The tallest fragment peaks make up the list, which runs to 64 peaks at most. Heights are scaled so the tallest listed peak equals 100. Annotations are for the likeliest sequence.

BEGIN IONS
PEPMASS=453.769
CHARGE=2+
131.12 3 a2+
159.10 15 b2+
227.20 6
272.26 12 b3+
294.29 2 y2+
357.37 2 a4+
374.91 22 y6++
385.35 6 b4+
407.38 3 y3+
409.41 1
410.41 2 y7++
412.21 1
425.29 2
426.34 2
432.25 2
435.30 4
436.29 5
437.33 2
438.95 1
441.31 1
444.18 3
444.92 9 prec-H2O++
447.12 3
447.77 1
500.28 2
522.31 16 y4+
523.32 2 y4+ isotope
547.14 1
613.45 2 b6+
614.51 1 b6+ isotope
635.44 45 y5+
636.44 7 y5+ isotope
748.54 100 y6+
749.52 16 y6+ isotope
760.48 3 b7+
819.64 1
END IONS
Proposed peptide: SALLDIFK (confident, 99%)
Formula: C43H71N9O12
Theoretical neutral mass: 905.5222 Da
Share of listed intensity explained: 87%
Backbone bonds with an ion: 7 of 7
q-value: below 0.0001
Observed mass: 905.523 Da

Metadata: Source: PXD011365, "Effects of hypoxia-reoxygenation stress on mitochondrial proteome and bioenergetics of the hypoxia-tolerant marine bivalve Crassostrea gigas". The sample material stems from Magallana gigas. Sample conditions: material: gill mitochondria; extract: phosphoprotein-enriched mitochondrial proteins. Digested with trypsin. Low-resolution MS/MS; allow 0.5 m/z on fragment masses.